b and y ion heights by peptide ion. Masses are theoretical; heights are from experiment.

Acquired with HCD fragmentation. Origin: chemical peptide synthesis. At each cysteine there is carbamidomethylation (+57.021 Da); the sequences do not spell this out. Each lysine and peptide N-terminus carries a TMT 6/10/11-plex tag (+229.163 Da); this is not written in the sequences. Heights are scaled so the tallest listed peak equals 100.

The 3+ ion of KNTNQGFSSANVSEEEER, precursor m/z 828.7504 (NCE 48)
175.119 100 y1
217.106 1 y3++
294.218 10 b1++
304.162 71 y2
351.239 15 b2++
401.763 19 b3++
433.204 28 y3
458.784 53 b4++
522.814 40 b5++
551.324 57 b6++
562.247 22 y4
587.428 13 b1
624.859 17 b7++
668.375 12 b8++
691.289 6 y5
692.305 2 y12++
701.471 10 b2
711.891 7 b9++
747.409 2 b10++
778.321 22 y6
802.519 3 b3
804.431 4 b11++
877.390 9 y7
916.562 13 b4
991.433 6 y8
1044.620 4 b5
1062.470 7 y9
1101.642 5 b6
1149.502 5 y10
1236.534 6 y11
1440.624 3 y13

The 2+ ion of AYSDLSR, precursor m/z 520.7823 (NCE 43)
175.119 52 y1
262.151 8 y2
301.207 27 b1
375.235 69 y3
464.271 14 b2
490.262 4 y4
551.303 10 b3
577.294 6 y5
666.330 100 b4
740.357 8 y6
779.414 8 b5

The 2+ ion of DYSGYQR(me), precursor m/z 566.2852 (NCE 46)
189.135 100 y1
317.193 9 y2
345.197 71 b1
480.257 21 y3
508.260 25 b2
537.278 8 y4
595.292 41 b3
624.310 22 y5
652.314 80 b4
787.373 61 y6
815.377 11 b5
943.436 3 b6

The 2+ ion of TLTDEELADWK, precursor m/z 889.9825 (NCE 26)
331.218 18 b1
376.276 18 y1
444.302 9 b2
562.355 100 y2
660.377 36 b4
677.382 9 y3
748.419 9 y4
861.503 18 y5
918.462 18 b6
1031.546 9 b7
1119.588 18 y7
1217.610 55 b9